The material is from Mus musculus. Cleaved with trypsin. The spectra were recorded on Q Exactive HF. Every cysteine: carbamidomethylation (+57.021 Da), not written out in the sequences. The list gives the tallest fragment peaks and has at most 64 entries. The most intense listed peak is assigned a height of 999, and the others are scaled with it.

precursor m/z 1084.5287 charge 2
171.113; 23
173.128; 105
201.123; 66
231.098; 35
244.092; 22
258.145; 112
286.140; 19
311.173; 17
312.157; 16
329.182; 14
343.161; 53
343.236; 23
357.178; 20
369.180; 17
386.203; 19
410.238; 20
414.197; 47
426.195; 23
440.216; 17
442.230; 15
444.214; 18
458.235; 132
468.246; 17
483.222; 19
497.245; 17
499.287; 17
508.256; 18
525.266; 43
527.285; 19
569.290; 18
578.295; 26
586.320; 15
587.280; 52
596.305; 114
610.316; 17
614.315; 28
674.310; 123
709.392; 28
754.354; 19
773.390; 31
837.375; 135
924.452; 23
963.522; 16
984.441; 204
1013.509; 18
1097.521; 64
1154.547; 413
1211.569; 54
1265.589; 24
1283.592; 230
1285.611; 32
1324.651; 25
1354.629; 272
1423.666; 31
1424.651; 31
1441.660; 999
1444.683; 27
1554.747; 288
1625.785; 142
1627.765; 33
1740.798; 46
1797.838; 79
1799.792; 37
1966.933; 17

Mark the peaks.
231.098 = y2 +PD; 458.235 = y4 +AR; 587.280 = y5 +E; 674.310 = y6 +S; 837.375 = y7 +Y; 984.441 = y8 +F; 1097.521 = y9 +L; 1154.547 = y10 +G; 1283.592 = y11 +E; 1354.629 = y12 +A; 1441.660 = y13 +S; 1554.747 = y14 +I; 1625.785 = y15 +A; 1740.798 = y16 +D; 1797.838 = y17 +G; 201.123 = b2 +TV; 258.145 = b3 +G; 614.315 = b7; 1265.589 = y11-H2O; 410.238 = b5-H2O; 525.266 = b6-H2O; 596.305 = b7-H2O; 709.392 = b8-H2O; 173.128 = a2; 586.320 = a7; 171.113 = internal-GL; 244.092 = internal-GDA; 286.140 = internal-LGD; 343.161 = internal-GLGD; 357.178 = internal-LGDA

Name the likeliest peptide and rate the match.
TVGLGDAISAEGLFYSEARPD - 99%

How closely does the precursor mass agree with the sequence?
m/z (calc) = 1084.5289; error = -0.2 ppm.

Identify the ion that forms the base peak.
m/z 1441.660 represents y13, namely the last 13 residues (SAEGLFYSEARPD), charge 1+.

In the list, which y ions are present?
y2, y4, y5, y6, y7, y8, y9, y10, y11, y12, y13, y14, y15, y16 and y17.